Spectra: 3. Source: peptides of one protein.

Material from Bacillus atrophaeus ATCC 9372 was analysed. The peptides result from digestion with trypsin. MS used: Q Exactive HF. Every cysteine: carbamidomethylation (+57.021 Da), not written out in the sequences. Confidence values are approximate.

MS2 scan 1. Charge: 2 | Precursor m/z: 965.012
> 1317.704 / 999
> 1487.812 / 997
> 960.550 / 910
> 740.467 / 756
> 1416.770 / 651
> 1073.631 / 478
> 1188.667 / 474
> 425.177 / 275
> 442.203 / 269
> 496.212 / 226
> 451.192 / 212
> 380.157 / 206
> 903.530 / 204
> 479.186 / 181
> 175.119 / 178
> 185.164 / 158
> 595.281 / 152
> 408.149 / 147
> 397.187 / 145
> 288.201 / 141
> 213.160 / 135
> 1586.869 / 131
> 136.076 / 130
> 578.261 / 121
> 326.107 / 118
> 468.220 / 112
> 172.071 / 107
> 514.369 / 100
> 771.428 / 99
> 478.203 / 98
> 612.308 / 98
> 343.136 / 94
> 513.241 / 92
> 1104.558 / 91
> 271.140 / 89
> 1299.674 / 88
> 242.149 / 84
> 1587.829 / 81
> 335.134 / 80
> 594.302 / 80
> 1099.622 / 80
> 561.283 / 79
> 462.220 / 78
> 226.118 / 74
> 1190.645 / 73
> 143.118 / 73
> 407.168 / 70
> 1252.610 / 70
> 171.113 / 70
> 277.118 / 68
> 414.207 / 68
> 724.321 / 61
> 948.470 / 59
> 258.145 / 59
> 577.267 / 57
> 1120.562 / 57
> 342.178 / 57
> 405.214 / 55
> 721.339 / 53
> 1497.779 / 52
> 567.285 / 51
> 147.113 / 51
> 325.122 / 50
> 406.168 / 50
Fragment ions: y1 +R at 175.119, y2 +L at 288.201, y4 +LI at 514.369, y6 +PE at 740.467, y7 +Y at 903.530, y8 +G at 960.550, y9 +I at 1073.631, y10 +D at 1188.667, y11 +E at 1317.704, y12 +V at 1416.770, y13 +A at 1487.812, y14 +V at 1586.869, b2 +GN at 172.071, b4 +GN at 343.136, b5 +V at 442.203, b6 +A at 513.241, b7 +V at 612.308, b4-H2O at 325.122, b4-NH3 at 326.107, b5-NH3 at 425.177, b6-NH3 at 496.212, b7-H2O at 594.302, b7-NH3 at 595.281, b8-NH3 at 724.321, a5 at 414.207, int(VA-CO) at 143.118, int(VA) at 171.113, int(GNV) at 271.140, int(GNVA) at 342.178, imm. Y at 136.076
Potential peptides:
#1 GNGNVAVEDIGYPELILR (99%)

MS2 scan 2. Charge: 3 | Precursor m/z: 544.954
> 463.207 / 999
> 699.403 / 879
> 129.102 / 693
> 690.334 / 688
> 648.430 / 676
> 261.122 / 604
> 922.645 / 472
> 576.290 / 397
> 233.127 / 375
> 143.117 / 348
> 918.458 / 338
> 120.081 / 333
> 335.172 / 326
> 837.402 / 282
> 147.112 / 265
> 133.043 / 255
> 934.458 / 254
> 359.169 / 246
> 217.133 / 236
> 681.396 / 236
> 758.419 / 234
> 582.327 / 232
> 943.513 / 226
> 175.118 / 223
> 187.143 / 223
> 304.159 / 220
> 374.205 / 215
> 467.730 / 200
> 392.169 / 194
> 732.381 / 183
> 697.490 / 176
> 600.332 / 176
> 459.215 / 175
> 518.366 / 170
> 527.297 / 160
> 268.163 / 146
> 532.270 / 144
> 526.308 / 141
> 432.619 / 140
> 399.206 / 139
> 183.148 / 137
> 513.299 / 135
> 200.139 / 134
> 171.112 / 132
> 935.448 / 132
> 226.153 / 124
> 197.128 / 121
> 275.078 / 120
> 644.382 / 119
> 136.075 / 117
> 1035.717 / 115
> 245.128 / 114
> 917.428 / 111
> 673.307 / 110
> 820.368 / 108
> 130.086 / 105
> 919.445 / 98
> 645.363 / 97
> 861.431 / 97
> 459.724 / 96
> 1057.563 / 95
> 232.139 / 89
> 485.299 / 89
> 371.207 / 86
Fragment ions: y1 +R at 175.118, y2 +G at 232.139, y3 +C at 392.169, y4 +A at 463.207, y5 +I at 576.290, y6 +N at 690.334, y7 +F at 837.402, y8 +P at 934.458, y8^2 at 467.730, b5 at 513.299, b6 +S at 600.332, b7 +V at 699.403, b9 +PF at 943.513, b10 +N at 1057.563, y6-NH3 at 673.307, y7-NH3 at 820.368, y8-NH3 at 917.428, y8-NH3^2 at 459.215, b6-H2O at 582.327, b7-H2O at 681.396, int(VP) at 197.128, int(PF-CO) at 217.133, int(PF) at 245.128, int(PFN) at 359.169, imm. F at 120.081, imm. C(cam) at 133.043
Potential peptides:
#1 KGDIVSVPFNIACGR (99%)

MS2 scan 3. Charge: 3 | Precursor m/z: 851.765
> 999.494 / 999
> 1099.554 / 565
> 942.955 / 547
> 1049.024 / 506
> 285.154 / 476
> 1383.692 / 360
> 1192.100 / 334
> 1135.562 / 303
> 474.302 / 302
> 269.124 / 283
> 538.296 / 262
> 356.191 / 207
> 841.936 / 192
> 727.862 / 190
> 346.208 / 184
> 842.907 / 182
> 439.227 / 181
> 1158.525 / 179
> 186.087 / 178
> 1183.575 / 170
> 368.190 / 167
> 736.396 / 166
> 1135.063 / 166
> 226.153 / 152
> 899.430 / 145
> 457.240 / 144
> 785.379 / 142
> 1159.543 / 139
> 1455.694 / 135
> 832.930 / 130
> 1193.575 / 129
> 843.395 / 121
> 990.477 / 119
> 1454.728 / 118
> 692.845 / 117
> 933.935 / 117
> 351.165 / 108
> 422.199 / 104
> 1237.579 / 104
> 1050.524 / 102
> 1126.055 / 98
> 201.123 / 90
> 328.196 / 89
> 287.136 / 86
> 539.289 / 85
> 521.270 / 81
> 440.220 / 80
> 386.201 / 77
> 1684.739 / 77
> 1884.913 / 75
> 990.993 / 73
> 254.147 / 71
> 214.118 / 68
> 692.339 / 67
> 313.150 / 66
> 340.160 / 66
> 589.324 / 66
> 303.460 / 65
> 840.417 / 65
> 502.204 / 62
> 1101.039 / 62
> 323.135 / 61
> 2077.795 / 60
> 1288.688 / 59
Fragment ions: y4 at 346.208, y5 +K at 474.302, y6 +D at 589.324, y7 +F at 736.396, y11 at 1158.525, y13 +PK at 1383.692, y13^2 at 692.339, y14 +A at 1454.728, y14^2 at 727.862, y15^2 +D at 785.379, y16^2 +D at 842.907, y17^2 +L at 899.430, y18 +S at 1884.913, y18^2 at 942.955, y19^2 +I at 999.494, y20^2 +V at 1049.024, y22^2 +AT at 1135.063, y23^2 +N at 1192.100, b3 +AVN at 285.154, b4 +A at 356.191, b5 +T at 457.240, b11 at 1099.554, y2-NH3 at 201.123, y4-H2O at 328.196, y18-H2O^2 at 933.935, y19-H2O^2 at 990.477, y19-NH3^2 at 990.993, y22-H2O^2 at 1126.055, y23-NH3^2 at 1183.575, b5-H2O at 439.227, b5-NH3 at 440.220, b6-H2O at 538.296, b6-NH3 at 539.289, int(NA) at 186.087, int(VN) at 214.118, int(PK) at 226.153, int(NAT-H2O) at 269.124, int(NAT) at 287.136, int(VNAT) at 386.201, y22^2 M+1 at 1135.562
Potential peptides:
#1 AVNATVISLDDAPKGYSDFDKGAAK (99%)

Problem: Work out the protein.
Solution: Dehydrogenase (BATR1942_18190, A0ABM5M369).

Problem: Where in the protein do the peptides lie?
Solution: GNGNVAVEDIGYPELILR (11-28), KGDIVSVPFNIACGR (95-109), AVNATVISLDDAPKGYSDFDKGAAK (368-392).

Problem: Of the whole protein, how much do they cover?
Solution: Coverage 14% (58/403 residues).